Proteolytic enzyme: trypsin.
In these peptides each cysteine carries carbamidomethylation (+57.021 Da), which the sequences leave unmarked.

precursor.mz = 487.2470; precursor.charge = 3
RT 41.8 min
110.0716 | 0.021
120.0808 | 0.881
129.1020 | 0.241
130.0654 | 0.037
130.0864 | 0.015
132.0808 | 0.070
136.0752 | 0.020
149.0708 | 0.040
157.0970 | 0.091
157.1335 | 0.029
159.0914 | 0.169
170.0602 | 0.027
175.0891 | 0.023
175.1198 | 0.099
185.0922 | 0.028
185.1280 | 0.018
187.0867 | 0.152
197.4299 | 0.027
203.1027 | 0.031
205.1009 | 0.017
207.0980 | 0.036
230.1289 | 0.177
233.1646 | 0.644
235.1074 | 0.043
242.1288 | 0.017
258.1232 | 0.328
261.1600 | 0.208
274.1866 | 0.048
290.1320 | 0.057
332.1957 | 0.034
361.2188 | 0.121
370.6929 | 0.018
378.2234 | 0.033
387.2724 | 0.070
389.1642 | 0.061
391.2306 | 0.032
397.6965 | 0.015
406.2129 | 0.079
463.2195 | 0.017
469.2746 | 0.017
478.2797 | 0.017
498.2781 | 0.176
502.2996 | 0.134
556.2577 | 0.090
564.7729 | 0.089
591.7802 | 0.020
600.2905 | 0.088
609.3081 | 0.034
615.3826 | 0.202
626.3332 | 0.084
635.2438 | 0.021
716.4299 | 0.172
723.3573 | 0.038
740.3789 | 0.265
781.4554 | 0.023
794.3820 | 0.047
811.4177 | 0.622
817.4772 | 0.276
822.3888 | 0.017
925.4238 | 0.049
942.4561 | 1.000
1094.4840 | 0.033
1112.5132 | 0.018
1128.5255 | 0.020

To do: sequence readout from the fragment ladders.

The precursor at m/z 487.2470 with charge 3+ has a neutral mass of 1458.719 Da.

y ladder as read from the C-terminus, with water plus a proton (19.018) as the base:
y1 175.1198: +156.1020 = R
y2 274.1866: +99.0668 = V
y3 361.2188: +87.0322 = S
y4 498.2781: +137.0593 = H
y5 626.3332: +128.0551 = Q
y6 740.3789: +114.0457 = N
y7 811.4177: +71.0388 = A
y8 942.4561: +131.0384 = M
y9 1128.5255: +186.0694 = W
The whole peptide (MH+) lies 331.20 above the last y ion, matching a stretch that the mass alone does not identify

b series | from N-terminus | start H+ (1.007):
b2 261.1600: +260.1527 = possibly F + L/I
b3 332.1957: +71.0357 = A

What the steps support is [260.1527 Da]AWMANQHSVR; they leave the rest open.

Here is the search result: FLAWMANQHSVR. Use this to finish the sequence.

260.1527 = FL (calculated 260.152)
Peptide mass: 1458.719 Da (calculated).

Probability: 99%
Peak labels: 110.0716 imm(H), 120.0808 imm(F), 157.1335 int. LA-CO, 159.0914 imm(W), 175.1198 y(1), 185.1280 int. LA, 230.1289 int. AW-CO, 233.1646 a(2), 258.1232 int. AW, 261.1600 b(2), 274.1866 y(2), 332.1957 b(3), 361.2188 y(3), 370.6929 y(6) 2+, 389.1642 int. AWM, 397.6965 y(7)-NH3 2+, 406.2129 y(7) 2+, 463.2195 y(8)-NH3 2+, 498.2781 y(4), 556.2577 y(9)-NH3 2+, 564.7729 y(9) 2+, 591.7802 y(10)-NH3 2+, 600.2905 y(10) 2+, 609.3081 y(5)-NH3, 626.3332 y(5), 723.3573 y(6)-NH3, 740.3789 y(6), 794.3820 y(7)-NH3, 811.4177 y(7), 925.4238 y(8)-NH3, 942.4561 y(8), 1128.5255 y(9)